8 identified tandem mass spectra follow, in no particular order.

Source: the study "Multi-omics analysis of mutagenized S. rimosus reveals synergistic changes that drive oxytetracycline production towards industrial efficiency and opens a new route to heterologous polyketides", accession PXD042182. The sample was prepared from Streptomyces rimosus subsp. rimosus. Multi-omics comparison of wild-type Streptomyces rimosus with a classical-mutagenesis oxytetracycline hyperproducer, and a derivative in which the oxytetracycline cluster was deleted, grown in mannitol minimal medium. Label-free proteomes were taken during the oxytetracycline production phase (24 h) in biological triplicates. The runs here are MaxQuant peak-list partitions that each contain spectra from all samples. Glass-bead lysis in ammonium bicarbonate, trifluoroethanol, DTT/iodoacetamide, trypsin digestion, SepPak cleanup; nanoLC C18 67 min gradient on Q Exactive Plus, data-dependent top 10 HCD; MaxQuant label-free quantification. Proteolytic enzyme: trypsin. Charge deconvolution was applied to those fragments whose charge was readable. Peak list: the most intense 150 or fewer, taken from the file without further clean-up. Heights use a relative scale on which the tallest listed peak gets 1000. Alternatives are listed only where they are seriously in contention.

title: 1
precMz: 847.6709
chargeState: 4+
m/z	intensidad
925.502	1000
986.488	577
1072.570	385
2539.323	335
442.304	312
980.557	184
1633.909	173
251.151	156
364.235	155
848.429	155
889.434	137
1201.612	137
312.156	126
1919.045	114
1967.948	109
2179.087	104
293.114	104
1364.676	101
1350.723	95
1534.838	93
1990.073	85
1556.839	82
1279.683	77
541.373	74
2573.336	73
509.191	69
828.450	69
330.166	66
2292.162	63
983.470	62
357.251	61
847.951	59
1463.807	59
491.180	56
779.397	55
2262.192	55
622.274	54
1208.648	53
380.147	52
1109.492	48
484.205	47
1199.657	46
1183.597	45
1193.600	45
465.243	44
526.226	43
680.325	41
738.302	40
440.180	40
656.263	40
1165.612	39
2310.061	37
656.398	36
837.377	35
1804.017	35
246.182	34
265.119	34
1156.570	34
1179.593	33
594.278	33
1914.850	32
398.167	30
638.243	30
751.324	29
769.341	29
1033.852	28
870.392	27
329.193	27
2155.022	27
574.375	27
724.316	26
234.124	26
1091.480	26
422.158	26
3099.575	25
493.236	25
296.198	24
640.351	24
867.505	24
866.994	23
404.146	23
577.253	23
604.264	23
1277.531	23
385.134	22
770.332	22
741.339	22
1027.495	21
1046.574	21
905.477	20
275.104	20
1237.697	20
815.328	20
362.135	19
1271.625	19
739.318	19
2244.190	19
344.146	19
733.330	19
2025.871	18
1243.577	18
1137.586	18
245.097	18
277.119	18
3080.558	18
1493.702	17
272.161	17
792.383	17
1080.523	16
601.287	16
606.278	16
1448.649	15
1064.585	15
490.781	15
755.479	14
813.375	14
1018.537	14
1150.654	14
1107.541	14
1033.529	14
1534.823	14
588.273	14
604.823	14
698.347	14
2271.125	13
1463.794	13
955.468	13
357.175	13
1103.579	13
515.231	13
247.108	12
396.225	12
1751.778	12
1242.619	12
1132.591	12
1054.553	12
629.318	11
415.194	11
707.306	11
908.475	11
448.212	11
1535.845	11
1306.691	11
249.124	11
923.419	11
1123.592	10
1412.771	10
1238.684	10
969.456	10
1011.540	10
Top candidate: SAMPGAGDQPDVGNTADAVVALAAGSHGDAAQKPLK
Reliability: 0.90
Other contenders: -
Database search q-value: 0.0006
Labelled peaks: y3 = 357.251 | b6 = 515.231 | y12 2+ = 604.823 | y13 2+ = 640.351 | y7 = 755.479 | b9 = 815.328 | y18 2+ = 866.994 | y33 3+ = 1033.529 | y10-H2O = 1046.574 | y10 = 1064.585 | y12 = 1208.648 | y13 = 1279.683 | y14 = 1350.723 | y15 = 1463.807 | y16 = 1534.838 | y16 isotope = 1535.845 | y17 = 1633.909 | y19 = 1804.017 | y20 = 1919.045 | y21 = 1990.073 | y24-H2O = 2244.190 | y24 = 2262.192 | y27 = 2573.336 | y33-H2O = 3080.558

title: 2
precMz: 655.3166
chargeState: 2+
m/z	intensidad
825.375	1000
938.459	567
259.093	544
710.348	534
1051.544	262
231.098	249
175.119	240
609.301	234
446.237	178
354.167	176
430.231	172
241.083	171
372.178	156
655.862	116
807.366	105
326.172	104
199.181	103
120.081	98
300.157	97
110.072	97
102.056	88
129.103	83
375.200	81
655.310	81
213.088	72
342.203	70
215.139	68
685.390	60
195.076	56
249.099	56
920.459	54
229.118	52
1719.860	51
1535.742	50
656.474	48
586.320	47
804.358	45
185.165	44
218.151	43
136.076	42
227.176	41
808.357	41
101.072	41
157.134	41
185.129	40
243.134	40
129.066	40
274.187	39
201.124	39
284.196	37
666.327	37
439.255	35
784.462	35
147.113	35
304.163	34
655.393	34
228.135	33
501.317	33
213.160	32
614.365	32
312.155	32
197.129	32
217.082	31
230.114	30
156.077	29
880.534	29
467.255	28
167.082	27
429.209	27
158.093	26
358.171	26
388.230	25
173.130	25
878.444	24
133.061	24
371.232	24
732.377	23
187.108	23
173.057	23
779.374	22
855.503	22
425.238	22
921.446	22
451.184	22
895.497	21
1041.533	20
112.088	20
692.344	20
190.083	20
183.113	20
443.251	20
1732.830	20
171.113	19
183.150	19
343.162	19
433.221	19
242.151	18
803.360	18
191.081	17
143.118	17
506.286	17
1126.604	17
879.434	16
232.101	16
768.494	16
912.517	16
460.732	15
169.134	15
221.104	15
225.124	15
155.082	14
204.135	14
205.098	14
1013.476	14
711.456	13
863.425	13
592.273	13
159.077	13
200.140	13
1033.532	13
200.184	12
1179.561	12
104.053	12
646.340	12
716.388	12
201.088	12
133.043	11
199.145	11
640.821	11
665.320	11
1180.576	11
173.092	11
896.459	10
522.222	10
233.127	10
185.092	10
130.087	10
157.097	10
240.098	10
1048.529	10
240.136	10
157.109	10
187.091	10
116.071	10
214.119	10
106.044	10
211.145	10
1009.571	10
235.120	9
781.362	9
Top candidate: EELLDTYAAER
Reliability: 0.99
Other contenders: -
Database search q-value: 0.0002
Labelled peaks: a1 = 102.056 | R-NH3 immonium = 112.088 | Y immonium = 136.076 | y1-H2O = 157.109 | y1-NH3 = 158.093 | int AE-CO = 173.092 | y1 = 175.119 | int LL-CO = 199.181 | int LL-CO isotope = 200.184 | int AE = 201.088 | int LD-CO = 201.124 | int EL-CO = 215.139 | int DT = 217.082 | int EL-H2O = 225.124 | int LL = 227.176 | int LD = 229.118 | a2 = 231.098 | a2 isotope = 232.101 | b2-H2O = 241.083 | int EL = 243.134 | b2 = 259.093 | y2 = 304.163 | int LLD = 342.203 | b3-H2O = 354.167 | y3-NH3 = 358.171 | b3 = 372.178 | y3 = 375.200 | y4-NH3 = 429.209 | int LLDT = 443.251 | y4 = 446.237 | int DTYA = 451.184 | y8-H2O 2+ = 460.732 | b4-H2O = 467.255 | y5-NH3 = 592.273 | y5 = 609.301 | y6-H2O = 692.344 | y6 = 710.348 | y7-H2O = 807.366 | y7-NH3 = 808.357 | y7 = 825.375 | y8 = 938.459 | y9-H2O = 1033.532 | y9 = 1051.544

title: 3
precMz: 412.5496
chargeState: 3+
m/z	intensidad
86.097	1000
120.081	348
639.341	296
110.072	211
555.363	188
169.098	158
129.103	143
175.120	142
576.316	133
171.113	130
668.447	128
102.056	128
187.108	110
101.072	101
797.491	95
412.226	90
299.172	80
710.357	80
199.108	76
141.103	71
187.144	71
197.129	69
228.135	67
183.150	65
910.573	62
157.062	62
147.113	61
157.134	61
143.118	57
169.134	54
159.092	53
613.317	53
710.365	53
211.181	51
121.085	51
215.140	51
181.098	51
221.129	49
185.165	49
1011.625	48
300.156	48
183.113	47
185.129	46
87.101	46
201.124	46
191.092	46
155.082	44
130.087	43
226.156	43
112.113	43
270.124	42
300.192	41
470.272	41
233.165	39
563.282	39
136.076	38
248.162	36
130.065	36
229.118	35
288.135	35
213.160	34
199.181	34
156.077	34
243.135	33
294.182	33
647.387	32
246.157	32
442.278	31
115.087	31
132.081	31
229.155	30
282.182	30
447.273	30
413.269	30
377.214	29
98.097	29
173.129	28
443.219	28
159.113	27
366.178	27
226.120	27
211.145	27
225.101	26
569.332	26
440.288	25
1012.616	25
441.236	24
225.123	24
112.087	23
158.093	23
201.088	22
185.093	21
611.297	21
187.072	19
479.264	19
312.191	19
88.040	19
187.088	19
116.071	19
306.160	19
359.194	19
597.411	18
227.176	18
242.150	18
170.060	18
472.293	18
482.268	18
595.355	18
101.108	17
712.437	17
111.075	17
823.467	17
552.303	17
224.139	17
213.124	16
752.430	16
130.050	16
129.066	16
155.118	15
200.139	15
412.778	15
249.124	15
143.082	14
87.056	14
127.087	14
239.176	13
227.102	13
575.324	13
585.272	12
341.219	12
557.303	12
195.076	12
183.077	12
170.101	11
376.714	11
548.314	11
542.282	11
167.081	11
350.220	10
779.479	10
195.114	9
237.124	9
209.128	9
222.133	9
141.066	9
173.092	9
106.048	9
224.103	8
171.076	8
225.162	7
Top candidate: EWPALPVHMR
Reliability: 0.90
Other contenders: -
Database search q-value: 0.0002
Labelled peaks: L/I immonium = 86.097 | L/I immonium isotope = 87.101 | a1 = 102.056 | H immonium = 110.072 | H immonium isotope = 111.075 | R-NH3 immonium = 112.087 | y1-NH3 = 158.093 | W immonium = 159.092 | y1 = 175.120 | int PAL = 282.182 | a2 = 288.135 | y2 = 306.160 | y6 2+ = 376.714 | y3 = 443.219 | int LPVH = 447.273 | y4 = 542.282 | y5 = 639.341 | y6 = 752.430 | y7 = 823.467

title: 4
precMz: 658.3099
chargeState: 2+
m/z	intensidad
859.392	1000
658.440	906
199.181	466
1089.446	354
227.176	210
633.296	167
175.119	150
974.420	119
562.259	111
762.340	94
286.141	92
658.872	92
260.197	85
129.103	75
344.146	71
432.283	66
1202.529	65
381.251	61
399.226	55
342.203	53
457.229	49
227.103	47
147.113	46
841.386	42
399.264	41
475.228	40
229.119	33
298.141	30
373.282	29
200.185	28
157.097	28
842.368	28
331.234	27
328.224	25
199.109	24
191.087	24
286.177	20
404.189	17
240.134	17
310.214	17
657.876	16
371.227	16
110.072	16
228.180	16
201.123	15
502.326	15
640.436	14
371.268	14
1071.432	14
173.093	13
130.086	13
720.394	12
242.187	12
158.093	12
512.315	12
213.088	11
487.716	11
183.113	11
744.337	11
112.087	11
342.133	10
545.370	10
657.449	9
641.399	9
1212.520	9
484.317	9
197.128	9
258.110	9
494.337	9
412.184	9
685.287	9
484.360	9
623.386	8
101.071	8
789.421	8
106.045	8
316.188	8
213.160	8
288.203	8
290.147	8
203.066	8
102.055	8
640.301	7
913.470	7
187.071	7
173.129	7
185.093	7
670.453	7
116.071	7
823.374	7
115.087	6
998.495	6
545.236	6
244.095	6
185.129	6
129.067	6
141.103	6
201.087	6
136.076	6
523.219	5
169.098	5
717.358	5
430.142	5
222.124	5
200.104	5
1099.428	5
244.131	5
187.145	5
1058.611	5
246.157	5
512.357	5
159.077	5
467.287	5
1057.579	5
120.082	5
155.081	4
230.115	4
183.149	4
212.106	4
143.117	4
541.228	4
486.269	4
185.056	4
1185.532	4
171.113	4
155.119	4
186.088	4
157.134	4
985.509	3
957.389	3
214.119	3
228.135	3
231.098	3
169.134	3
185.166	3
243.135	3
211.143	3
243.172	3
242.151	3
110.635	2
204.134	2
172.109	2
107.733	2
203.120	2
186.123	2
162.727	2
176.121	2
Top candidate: ILDDPEASANDR
Reliability: 0.99
Other contenders: -
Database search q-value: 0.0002
Labelled peaks: E immonium = 102.055 | R-NH3 immonium = 112.087 | y1-NH3 = 158.093 | int AS = 159.077 | int EA-CO = 173.093 | y1 = 175.119 | y1 isotope = 176.121 | int DP-CO = 185.093 | int AN = 186.088 | int PE-CO = 199.109 | a2 = 199.181 | a2 isotope = 200.185 | int EA = 201.087 | int LD-CO = 201.123 | int DP = 213.088 | int PE = 227.103 | b2 = 227.176 | b2 isotope = 228.180 | int LD = 229.119 | int ASA = 230.115 | y2 = 290.147 | int PEA = 298.141 | b3 = 342.203 | int LDD = 344.146 | y3 = 404.189 | b4 = 457.229 | y4 = 475.228 | y9 2+ = 487.716 | y5 = 562.259 | y6 = 633.296 | y7 = 762.340 | y8-NH3 = 842.368 | y8 = 859.392 | y9-NH3 = 957.389 | y9 = 974.420 | y10-H2O = 1071.432 | y10 = 1089.446 | y11 = 1202.529

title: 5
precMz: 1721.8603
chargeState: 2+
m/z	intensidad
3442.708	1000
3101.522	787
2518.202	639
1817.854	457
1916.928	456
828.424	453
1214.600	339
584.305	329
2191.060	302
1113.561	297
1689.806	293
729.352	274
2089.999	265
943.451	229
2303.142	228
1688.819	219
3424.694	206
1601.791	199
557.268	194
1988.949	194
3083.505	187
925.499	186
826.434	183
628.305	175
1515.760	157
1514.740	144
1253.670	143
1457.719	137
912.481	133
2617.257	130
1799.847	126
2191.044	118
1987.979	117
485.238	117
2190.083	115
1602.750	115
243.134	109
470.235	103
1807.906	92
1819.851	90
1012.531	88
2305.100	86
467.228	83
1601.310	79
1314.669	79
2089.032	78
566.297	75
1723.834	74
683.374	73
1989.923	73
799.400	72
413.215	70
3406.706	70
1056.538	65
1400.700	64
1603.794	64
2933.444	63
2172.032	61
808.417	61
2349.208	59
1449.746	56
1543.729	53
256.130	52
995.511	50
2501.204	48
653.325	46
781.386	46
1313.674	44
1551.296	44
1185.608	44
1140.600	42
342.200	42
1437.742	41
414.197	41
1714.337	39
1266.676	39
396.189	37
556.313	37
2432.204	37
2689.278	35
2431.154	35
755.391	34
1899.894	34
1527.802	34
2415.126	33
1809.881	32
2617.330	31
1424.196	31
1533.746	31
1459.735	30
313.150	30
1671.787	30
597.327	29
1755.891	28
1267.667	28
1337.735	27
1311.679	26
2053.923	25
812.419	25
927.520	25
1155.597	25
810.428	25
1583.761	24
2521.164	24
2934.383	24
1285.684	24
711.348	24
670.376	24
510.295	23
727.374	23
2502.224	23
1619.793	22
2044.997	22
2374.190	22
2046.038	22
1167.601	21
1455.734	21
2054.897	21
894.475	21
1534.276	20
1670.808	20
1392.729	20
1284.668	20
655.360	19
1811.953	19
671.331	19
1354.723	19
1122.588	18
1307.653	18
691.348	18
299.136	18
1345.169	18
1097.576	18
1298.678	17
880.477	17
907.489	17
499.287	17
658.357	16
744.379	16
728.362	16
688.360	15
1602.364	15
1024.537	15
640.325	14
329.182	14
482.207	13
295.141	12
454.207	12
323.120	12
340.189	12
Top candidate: LEVPASGTAVSQLTTAVESSGGSVTGLDVTASGHEK
Reliability: 0.99
Other contenders: -
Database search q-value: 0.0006
Labelled peaks: b2 = 243.134 | int PAS = 256.130 | int PASG = 313.150 | int SQL = 329.182 | b3 = 342.200 | y3-NH3 = 396.189 | y3 = 413.215 | int PASGT = 414.197 | y4 = 470.235 | int PASGTA = 485.238 | b5 = 510.295 | y5 = 557.268 | b6 = 597.327 | y6 = 628.305 | y7-H2O = 711.348 | y7 = 729.352 | b8 = 755.391 | b9-H2O = 808.417 | y8-H2O = 810.428 | b9 = 826.434 | y8 = 828.424 | b10-H2O = 907.489 | b10 = 925.499 | y9 = 943.451 | b11 = 1012.531 | y10 = 1056.538 | y11 = 1113.561 | b12-H2O = 1122.588 | b12 = 1140.600 | y12 = 1214.600 | b13 = 1253.670 | y13 = 1313.674 | b14 = 1354.723 | y14 = 1400.700 | b15-H2O = 1437.742 | y15 = 1457.719 | y16 = 1514.740 | y33 2+ = 1551.296 | y17-H2O = 1583.761 | y17 = 1601.791 | y18-H2O = 1670.808 | y18-NH3 = 1671.787 | y18 = 1688.819 | y19-H2O = 1799.847 | y19 = 1817.854 | y20-NH3 = 1899.894 | y20 = 1916.928 | y21 = 1987.979 | y22 = 2089.032 | y23-H2O = 2172.032 | y23 = 2190.083 | y24 = 2303.142 | y26-NH3 = 2501.204 | y26-NH3 isotope = 2502.224 | y26 = 2518.202 | y27 = 2617.330 | y31 = 2933.444 | y33-H2O = 3083.505 | y33 = 3101.522 | precursor = 3442.708

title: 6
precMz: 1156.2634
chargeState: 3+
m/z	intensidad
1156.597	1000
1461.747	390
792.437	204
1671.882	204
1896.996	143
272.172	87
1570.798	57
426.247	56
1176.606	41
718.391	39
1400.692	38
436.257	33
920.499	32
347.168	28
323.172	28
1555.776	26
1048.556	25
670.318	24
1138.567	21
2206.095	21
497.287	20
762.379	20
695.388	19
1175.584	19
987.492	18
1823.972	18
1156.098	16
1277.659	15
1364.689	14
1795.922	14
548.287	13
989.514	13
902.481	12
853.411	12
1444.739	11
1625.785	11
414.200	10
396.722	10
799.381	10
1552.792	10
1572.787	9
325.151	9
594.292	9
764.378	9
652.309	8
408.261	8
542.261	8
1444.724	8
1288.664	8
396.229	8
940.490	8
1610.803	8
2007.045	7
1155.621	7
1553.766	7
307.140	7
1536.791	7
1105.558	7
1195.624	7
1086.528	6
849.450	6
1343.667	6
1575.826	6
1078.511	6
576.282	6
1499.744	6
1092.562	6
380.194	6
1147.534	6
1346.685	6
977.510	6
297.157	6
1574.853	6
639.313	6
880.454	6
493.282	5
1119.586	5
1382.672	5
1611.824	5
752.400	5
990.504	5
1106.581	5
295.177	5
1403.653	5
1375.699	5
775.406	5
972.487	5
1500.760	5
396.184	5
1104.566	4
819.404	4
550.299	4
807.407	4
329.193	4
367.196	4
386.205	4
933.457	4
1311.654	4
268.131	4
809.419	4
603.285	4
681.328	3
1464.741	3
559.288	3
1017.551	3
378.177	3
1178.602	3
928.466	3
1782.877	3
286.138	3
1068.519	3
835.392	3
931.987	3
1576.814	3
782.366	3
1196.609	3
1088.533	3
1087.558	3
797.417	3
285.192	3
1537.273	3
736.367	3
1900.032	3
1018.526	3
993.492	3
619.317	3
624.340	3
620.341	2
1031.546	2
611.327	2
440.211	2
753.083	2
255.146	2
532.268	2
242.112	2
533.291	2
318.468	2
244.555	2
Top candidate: VAPQPGPAPSSPAPGSTAPQPLPSTGAQQPPTAPGPR
Reliability: 0.99
Other contenders: -
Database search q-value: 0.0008
Labelled peaks: int PGS = 242.112 | y2-NH3 = 255.146 | int PST-H2O = 268.131 | y2 = 272.172 | int PST = 286.138 | int APQ = 297.157 | int PQP = 323.172 | y3 = 329.193 | int PPTA = 367.196 | int PQPG = 380.194 | b4 = 396.229 | y8 2+ = 396.722 | int PGSTA = 414.200 | y4 = 426.247 | int PQPL = 436.257 | int PAPSS = 440.211 | b5 = 493.282 | y5 = 497.287 | int PSTGAQ = 542.261 | int PQPGPA = 548.287 | b6 = 550.299 | int PQPLPS = 620.341 | y7 = 695.388 | b8 = 718.391 | y8-NH3 = 775.406 | y8 = 792.437 | b9-H2O = 797.417 | b10 = 902.481 | y9 = 920.499 | y19-NH3 2+ = 940.490 | b11-NH3 = 972.487 | b11 = 989.514 | y10-NH3 = 1031.546 | y10 = 1048.556 | y11 = 1119.586 | y12 = 1176.606 | y13 = 1277.659 | b15 = 1311.654 | y14-H2O = 1346.685 | y14 = 1364.689 | y15-NH3 = 1444.724 | y15 = 1461.747 | b17 = 1499.744 | b18-H2O = 1552.792 | b18-NH3 = 1553.766 | b18 = 1570.798 | y16 = 1574.853 | y17 = 1671.882 | b20 = 1795.922 | y19 = 1896.996

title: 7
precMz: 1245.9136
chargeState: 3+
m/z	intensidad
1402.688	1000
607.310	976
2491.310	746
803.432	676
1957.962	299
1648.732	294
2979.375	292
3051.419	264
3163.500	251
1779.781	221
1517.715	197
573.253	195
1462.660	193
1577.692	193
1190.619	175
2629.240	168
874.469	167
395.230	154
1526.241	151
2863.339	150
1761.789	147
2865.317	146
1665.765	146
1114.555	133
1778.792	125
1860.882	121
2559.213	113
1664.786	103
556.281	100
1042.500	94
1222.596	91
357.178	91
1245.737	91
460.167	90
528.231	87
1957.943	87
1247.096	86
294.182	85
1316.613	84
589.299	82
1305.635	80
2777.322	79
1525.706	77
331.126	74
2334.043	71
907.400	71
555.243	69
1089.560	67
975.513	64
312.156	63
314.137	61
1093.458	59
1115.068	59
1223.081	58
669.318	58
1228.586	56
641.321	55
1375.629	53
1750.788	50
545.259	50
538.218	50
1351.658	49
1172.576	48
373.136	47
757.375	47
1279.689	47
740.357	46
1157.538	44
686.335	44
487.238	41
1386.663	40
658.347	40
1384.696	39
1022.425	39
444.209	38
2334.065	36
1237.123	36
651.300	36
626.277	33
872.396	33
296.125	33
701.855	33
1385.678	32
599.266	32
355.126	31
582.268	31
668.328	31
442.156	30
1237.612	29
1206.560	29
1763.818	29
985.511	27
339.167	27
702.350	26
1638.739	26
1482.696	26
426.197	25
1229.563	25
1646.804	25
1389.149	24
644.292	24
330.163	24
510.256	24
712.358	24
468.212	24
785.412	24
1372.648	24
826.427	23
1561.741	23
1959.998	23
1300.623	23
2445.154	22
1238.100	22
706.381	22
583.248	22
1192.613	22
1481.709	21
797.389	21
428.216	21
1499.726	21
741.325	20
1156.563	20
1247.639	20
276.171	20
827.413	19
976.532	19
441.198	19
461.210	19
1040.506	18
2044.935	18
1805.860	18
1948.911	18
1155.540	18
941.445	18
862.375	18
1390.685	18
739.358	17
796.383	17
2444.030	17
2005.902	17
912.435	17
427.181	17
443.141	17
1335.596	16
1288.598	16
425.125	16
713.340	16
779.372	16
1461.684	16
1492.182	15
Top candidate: LSENELADSFADTDRNPPVFDPDTNTAPVPDTFK
Reliability: 0.99
Other contenders: -
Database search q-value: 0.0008
Labelled peaks: y2-H2O = 276.171 | y2 = 294.182 | int PDT-H2O = 296.125 | b3-H2O = 312.156 | int PDT = 314.137 | b3 = 330.163 | int SEN = 331.126 | int NEL-H2O = 339.167 | int ENE-H2O = 355.126 | int NEL = 357.178 | int ENE = 373.136 | y3 = 395.230 | b4-H2O = 426.197 | b4-NH3 = 427.181 | int NELA = 428.216 | b4 = 444.209 | int SENE = 460.167 | y4 = 510.256 | a5 = 545.259 | b5-H2O = 555.243 | int PPVFD = 556.281 | b5 = 573.253 | y5-H2O = 589.299 | y5 = 607.310 | a6 = 658.347 | b6-H2O = 668.328 | b6-NH3 = 669.318 | b6 = 686.335 | y13 2+ = 701.855 | y13 2+ isotope = 702.350 | y6 = 706.381 | b7-H2O = 739.358 | b7 = 757.375 | y7-H2O = 785.412 | y7 = 803.432 | b8 = 872.396 | y8 = 874.469 | y9 = 975.513 | y10 = 1089.560 | y20 2+ = 1114.555 | y11 = 1190.619 | y22 2+ = 1222.596 | y12-NH3 = 1288.598 | y12 = 1305.635 | y25 2+ = 1389.149 | y13 = 1402.688 | y14 = 1517.715 | y28 2+ = 1525.706 | y15 = 1664.786 | a16 = 1750.788 | b16 = 1778.792 | b16 isotope = 1779.781 | y18 = 1957.962 | b21 = 2334.043 | y23 = 2559.213 | y25 = 2777.322 | y27 = 2979.375 | y29 = 3163.500

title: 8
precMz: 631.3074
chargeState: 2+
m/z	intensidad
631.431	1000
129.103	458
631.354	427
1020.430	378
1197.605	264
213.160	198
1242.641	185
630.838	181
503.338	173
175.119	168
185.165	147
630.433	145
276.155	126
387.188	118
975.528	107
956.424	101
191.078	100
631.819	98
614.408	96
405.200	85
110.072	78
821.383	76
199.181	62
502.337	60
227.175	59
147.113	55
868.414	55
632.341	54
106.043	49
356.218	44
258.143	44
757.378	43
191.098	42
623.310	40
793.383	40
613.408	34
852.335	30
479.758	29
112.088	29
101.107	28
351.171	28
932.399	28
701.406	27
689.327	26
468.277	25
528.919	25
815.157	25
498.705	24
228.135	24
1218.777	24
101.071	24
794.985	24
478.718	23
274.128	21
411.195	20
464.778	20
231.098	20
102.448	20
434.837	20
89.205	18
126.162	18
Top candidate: KLPADQEEM[Oxidation]GK
Reliability: 0.90
Other contenders: -
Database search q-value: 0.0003
Labelled peaks: Q immonium = 101.071 | a1 = 101.107 | y1-H2O = 129.103 | y1 = 147.113 | y3 = 351.171 | y7 = 852.335 | y9 = 1020.430